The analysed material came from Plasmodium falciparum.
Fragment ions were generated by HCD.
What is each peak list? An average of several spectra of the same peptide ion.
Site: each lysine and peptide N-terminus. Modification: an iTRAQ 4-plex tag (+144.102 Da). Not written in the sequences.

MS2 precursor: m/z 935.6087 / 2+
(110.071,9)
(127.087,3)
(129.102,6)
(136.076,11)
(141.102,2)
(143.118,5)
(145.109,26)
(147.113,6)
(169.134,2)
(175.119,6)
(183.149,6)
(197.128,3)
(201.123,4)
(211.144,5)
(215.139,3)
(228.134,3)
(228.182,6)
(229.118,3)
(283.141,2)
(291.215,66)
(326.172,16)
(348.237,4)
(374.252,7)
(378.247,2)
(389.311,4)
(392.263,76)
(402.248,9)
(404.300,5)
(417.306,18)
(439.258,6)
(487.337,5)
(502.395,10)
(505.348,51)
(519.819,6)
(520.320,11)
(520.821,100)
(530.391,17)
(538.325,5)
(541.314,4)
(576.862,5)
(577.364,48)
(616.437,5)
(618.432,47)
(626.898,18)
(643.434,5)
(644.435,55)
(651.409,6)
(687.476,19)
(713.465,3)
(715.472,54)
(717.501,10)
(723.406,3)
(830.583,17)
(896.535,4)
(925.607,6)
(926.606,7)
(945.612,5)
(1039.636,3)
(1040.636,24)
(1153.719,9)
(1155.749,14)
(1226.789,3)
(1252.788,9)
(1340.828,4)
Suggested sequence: KINAPIDLVLLTK (99%)
Chemical formula: C79[13C]9H156N19[15N]3O21; Monoisotopic mass: 1869.2028 Da; Explained intensity: 87%; Bonds covered: 11 of 12; From protein: Pyridoxal 5'-phosphate synthase subunit Pdx1 (pdx1, C6KT50)
Annotation: b7++ at 520.82, y2 at 392.26, y1 at 291.22, b3 at 644.44, b4 at 715.47, y3 at 505.35, b8++ at 577.36, y4 at 618.43, intact tag at 145.11, b7 at 1040.64, a4 at 687.48, b9++ at 626.90, b1 at 417.31, b2 at 530.39, y6 at 830.58, int. PID at 326.17, y9 at 1155.75, y5 at 717.50, a2 at 502.40, b8 at 1153.72, b9 at 1252.79, y2-H2O at 374.25, precursor-H2O++ at 926.61, int. PI-CO at 183.15, b6 at 925.61, int. PIDL at 439.26, int. PIDLVL at 651.41, y7 at 945.61, y3-H2O at 487.34, int. PIDLV at 538.33, int. PI at 211.14, a3 at 616.44, int. ID-CO at 201.12, a1 at 389.31, y11 at 1340.83, int. IN at 228.13, y10 at 1226.79, int. LT-H2O at 197.13, int. ID at 229.12, int. LT at 215.14, int. NAP at 283.14